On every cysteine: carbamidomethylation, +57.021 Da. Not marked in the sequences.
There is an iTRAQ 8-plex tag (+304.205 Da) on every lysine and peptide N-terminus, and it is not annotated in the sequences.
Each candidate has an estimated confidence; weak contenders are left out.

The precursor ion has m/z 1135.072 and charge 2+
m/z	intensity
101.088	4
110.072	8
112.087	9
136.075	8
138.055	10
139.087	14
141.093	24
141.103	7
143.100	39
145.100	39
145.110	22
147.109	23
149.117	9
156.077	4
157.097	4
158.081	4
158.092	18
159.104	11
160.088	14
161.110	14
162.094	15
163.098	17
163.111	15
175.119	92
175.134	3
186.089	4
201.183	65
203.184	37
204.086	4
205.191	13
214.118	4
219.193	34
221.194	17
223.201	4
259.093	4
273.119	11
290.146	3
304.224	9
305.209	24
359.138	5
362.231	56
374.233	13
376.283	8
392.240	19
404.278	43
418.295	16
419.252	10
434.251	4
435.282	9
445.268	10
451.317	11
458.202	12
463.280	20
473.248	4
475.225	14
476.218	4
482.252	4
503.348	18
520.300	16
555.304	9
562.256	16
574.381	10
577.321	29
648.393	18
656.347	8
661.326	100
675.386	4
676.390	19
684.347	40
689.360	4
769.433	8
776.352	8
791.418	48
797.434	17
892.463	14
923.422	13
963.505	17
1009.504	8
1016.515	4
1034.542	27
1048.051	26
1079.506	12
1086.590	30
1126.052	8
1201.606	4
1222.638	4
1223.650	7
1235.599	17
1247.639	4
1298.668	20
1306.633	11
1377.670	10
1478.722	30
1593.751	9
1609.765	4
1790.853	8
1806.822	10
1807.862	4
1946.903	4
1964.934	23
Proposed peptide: GTGGVDTAAVGGVFDVSNADR
Confidence: firm, 99%
Explained intensity: 44% | Backbone bonds with an ion: 18 of 20 | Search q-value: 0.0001 | Taxon: Homo sapiens | Neutral mass: 2268.129 Da | Residues the ladder does not order: V10-G11, N18-A19
Ion assignments: 112.087 is R-NH3 immonium, 157.097 is int GV, 158.092 is y1-NH3+, 175.119 is y1+, 214.118 is int GGV, 273.119 is y2-NH3+, 290.146 is y2+, 305.209 is tag ion, 362.231 is b1+, 435.282 is a2+, 445.268 is b2-H2O+, 458.202 is y4-NH3+, 463.280 is b2+, 475.225 is y4+, 520.300 is b3+, 562.256 is y5+, 577.321 is b4+, 648.393 is a5+, 661.326 is y6+, 676.390 is b5+, 776.352 is y7+, 791.418 is b6+, 892.463 is b7+, 923.422 is y8+, 963.505 is b8+, 1016.515 is b9-H2O+, 1034.542 is b9+, 1079.506 is y10+, 1126.052 is p-H2O++, 1235.599 is y12+, 1247.639 is b12+, 1306.633 is y13+, 1377.670 is y14+, 1478.722 is y15+, 1593.751 is y16+

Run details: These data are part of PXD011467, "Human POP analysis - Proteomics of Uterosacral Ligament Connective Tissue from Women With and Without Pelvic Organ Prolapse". Sample: Homo sapiens. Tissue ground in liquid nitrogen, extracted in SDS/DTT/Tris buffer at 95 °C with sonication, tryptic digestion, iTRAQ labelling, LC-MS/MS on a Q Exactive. Digestion enzyme: trypsin. Tandem mass spectra were obtained on Q Exactive.